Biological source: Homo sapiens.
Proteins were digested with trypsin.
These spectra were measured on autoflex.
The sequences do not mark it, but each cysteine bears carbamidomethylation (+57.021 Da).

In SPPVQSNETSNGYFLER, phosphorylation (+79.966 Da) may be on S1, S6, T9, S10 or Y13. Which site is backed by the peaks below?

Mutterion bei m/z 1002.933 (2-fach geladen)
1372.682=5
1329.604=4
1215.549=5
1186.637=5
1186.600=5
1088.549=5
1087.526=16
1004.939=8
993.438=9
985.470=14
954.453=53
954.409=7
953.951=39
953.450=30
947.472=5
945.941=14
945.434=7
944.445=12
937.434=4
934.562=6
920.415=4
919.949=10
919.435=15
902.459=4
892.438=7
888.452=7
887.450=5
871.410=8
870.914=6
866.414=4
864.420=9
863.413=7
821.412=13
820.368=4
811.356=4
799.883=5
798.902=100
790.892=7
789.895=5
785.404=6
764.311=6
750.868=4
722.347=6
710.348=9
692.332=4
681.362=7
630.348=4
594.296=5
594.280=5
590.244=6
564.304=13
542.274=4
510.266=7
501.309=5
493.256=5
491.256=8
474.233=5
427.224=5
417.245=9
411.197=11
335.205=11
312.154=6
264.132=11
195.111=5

S1 is the modified position, so the peptide reads S[Phospho]PPVQSNETSNGYFLER. y15++ at 870.914 and y16++ at 919.435 can be matched with the modification on S1, but not with it on S6. The modification must be on S1, not on T9, to fit y15++ at 870.914, y16++ at 919.435 and y10+ at 1215.549. y15++ at 870.914, y16++ at 919.435 and y8+ at 985.470: consistent with S1, not with S10.

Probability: 99%
Labelled peaks: parent-H3PO4++ iso1 (954.45), parent-H3PO4++ (953.95), y16++ (919.44), y8+ (985.47), y4+ (564.30), b3-H3PO4+ (264.13), y3+ (417.25), y5-NH3+ (710.35), b5-H3PO4+ (491.26), y15++ iso1 (871.41), y15++ (870.91), y10+ (1215.55), y11+ (1329.60), b7-H3PO4+ (692.33)